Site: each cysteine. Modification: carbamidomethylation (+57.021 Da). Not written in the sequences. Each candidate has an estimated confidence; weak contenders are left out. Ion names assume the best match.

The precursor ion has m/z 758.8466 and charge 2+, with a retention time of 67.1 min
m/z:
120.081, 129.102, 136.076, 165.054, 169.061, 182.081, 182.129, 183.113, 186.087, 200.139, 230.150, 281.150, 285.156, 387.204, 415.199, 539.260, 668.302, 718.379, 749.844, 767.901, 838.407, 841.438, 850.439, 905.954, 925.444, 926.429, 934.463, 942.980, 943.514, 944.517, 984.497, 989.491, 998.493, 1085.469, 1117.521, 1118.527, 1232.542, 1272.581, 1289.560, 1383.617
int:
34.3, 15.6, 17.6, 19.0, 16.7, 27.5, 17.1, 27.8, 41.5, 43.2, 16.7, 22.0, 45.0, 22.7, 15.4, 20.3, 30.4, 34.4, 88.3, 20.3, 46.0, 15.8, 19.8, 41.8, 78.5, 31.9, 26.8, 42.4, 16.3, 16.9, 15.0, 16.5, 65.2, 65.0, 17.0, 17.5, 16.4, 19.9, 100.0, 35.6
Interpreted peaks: 539.260 [y4]; 668.302 [y5]; 838.407 [y7]; 925.444 [y8]; 1085.469 [y9]; 1232.542 [y10]; 1289.560 [y11]; 285.156 [b3]; 415.199 [b4-NH3]; 200.139 [a2]; 749.844 [p-H2O(2+)]; 120.081 [F immonium]; 136.076 [Y immonium]
Best hit: QVGFCSGIENYSR
Confidence: 0.99
Modifications: only the fixed ones | Formula: C64H97N19O22S | Error: +0.7 ppm | Cleavages seen: 7 of 12 | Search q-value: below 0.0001

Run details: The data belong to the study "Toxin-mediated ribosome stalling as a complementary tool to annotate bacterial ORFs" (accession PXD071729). The material is from Mycobacterium tuberculosis H37Rv. The sample was digested using trypsin. Spectrometer: Orbitrap Eclipse.